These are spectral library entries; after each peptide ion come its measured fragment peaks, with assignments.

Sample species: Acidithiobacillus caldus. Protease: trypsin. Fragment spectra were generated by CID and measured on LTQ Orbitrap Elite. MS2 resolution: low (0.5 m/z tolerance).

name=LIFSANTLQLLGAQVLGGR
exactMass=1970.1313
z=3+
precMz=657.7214
# ProductMz	Rel. Int.	assignment
785.8	999	b15(2+)
842.7	674
520.5	398
871.0	360
873.4	355	y17(2+)
757.5	354	y8
907.3	345
801.5	343
636.6	338	b12(2+)
830.5	305
731.5	294
640.4	245
485.2	232
289.1	217	y3
386.2	206
608.3	205	b11(2+)
929.5	201	y18(2+)
639.4	199
758.5	197	y8 iso1
402.2	196	y4
586.2	195
551.6	193	b10(2+)
649.2	186
643.3	181
629.4	177	y6
646.4	167	b6
511.6	160
584.3	153
506.3	152
802.5	145
501.3	142	y5
809.4	139
641.4	138
572.4	132
632.4	130
700.4	125	y7
503.3	125
579.0	125
628.5	111
630.4	109
Estimated probability: 99%